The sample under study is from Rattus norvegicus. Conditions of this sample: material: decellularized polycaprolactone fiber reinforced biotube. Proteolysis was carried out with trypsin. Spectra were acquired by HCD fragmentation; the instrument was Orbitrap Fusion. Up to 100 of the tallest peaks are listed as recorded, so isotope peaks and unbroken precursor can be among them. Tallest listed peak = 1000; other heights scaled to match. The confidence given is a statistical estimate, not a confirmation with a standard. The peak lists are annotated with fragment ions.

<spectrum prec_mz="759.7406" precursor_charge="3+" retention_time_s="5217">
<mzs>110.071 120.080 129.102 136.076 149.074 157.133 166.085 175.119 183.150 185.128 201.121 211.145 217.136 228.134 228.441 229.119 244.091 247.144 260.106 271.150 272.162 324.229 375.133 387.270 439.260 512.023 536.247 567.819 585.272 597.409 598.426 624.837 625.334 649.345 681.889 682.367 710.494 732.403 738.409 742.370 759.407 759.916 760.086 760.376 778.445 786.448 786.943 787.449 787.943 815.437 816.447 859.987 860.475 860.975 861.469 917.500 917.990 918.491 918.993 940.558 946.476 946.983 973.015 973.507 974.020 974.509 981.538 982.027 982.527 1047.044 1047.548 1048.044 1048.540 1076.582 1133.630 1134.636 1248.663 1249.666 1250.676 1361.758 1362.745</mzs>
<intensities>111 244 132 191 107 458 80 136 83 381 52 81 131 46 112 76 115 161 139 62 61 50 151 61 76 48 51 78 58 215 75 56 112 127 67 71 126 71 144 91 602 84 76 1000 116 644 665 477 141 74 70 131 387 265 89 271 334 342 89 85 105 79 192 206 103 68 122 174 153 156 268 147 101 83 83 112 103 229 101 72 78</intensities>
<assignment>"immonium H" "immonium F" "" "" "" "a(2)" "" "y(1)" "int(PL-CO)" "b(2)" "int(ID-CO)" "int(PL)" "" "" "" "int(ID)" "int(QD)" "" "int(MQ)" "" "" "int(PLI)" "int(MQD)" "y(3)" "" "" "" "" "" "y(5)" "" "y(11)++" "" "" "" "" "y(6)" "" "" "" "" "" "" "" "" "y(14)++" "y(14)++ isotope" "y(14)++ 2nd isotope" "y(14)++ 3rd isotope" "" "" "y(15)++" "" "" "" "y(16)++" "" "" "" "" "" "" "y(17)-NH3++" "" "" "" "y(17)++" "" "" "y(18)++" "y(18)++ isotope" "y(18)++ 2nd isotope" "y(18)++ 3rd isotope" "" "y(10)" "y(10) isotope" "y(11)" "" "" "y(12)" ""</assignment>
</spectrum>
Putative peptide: ALMQDFPLIDGHNDLPLVLR
Confidence: 0.99
Lower-ranked matches: none close
Formula: C103H165N27O29S
Precursor error: +0.5 ppm
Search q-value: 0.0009
Stretches of unproven order: A1-L2, P7-L8, G11-D14, P16-L17, V18-L19